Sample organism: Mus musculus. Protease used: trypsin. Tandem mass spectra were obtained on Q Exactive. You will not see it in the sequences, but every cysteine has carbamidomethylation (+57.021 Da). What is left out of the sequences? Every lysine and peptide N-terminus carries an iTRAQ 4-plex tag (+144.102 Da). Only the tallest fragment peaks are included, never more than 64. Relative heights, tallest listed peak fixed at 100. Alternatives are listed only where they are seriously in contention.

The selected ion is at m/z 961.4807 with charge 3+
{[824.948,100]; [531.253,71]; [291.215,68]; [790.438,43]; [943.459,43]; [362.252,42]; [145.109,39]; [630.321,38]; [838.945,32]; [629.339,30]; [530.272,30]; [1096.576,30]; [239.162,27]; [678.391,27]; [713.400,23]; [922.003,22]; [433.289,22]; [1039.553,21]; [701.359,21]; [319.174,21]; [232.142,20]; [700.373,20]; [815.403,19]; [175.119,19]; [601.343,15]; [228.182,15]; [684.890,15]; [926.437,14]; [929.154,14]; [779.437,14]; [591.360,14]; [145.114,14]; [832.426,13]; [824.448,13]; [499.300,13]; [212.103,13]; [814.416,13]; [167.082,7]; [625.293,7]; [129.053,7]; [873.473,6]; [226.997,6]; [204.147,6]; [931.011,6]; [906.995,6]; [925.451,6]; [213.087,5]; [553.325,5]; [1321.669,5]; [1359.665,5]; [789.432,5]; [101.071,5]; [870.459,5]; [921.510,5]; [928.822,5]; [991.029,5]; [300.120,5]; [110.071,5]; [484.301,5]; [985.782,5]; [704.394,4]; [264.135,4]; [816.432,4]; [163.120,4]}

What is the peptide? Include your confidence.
{"SSPNVANQPPS[+79.9663]PGGKGPYTSGTAAK": "very high"}

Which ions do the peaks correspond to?
y15-H3PO4++ 824.948
y1+ 291.215
y14++ 790.438
y2+ 362.252
cleaved tag 145.109
b5+ 629.339
b4+ 530.272
y10+ 1096.576
y6+ 678.391
y12++ 713.400
y3+ 433.289
y9+ 1039.553
b2+ 319.174
b1+ 232.142
b6+ 700.373
a5+ 601.343
y11++ 684.890
p-H3PO4+++ 13C 929.154
y7+ 779.437
y5+ 591.360
int PN 212.103
b7+ 814.416
a1+ 204.147
b8-NH3+ 925.451
Imm-Q 101.071
p-H3PO4+++ 928.822
int PGGK 484.301
y12-H2O++ 704.394

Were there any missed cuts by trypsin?
Missed sites: 1, after K15.

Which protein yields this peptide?
Afadin (Afdn, Q9QZQ1), residues 1172 to 1196.

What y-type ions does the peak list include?
y1, y2, y3, y5, y6, y7, y9, y10, y11, y12 and y14.